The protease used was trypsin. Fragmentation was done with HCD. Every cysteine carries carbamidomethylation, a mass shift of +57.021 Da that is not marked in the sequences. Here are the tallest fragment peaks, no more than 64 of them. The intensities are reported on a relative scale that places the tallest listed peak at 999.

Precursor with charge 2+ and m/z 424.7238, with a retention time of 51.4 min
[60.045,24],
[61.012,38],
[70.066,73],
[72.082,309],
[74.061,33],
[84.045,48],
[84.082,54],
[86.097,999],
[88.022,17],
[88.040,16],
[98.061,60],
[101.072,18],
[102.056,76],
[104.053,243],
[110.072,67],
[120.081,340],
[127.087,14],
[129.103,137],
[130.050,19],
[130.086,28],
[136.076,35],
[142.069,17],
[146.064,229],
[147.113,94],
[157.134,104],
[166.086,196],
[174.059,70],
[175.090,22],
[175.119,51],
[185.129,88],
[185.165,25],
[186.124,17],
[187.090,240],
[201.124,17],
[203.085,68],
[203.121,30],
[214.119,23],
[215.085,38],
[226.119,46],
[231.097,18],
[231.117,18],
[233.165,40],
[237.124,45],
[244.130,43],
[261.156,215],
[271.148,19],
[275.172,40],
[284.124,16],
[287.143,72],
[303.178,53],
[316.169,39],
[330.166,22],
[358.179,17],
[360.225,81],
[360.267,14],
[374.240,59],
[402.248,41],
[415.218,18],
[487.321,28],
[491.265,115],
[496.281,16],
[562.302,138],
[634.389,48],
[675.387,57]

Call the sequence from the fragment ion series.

Precursor m/z 424.7238, charge 2+, neutral mass 847.433 Da.

y fragments, read from the C-terminus, starting with one water and one proton (19.018):
y1 147.113: +128.095 = K
y2 261.156: +114.043 = N
y3 360.225: +99.069 = V
y4 491.265: +131.040 = M
y5 562.302: +71.037 = A
y6 675.387: +113.085 = L/I
MH+ minus the last y ion: 173.05 = M with the terminal +42.01

The b ions, taken from the N-terminus, build up from a proton (1.007):
b1 174.059: +173.052 = M with the terminal +42.01
b2 287.143: +113.084 = L/I
b3 358.179: +71.036 = A

Calculated mass 847.430 Da; matched peptide (ac)-MLAMVNK. Telling L from I takes more than these masses.

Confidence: 99%
Assigned peaks:
m/z 72.082: imm. V
m/z 84.082: imm. K-NH3
m/z 86.097: imm. L/I
m/z 104.053: imm. M
m/z 129.103: y1-H2O
m/z 130.086: y1-NH3
m/z 146.064: a1
m/z 147.113: y1
m/z 157.134: int. LA-CO
m/z 174.059: b1
m/z 175.090: int. AM-CO
m/z 185.129: int. LA
m/z 186.124: int. VN-CO
m/z 203.085: int. AM
m/z 203.121: int. MV-CO
m/z 214.119: int. VN
m/z 231.117: int. MV
m/z 244.130: y2-NH3
m/z 261.156: y2
m/z 287.143: b2
m/z 316.169: int. LAM
m/z 358.179: b3
m/z 360.225: y3
m/z 491.265: y4
m/z 562.302: y5
m/z 675.387: y6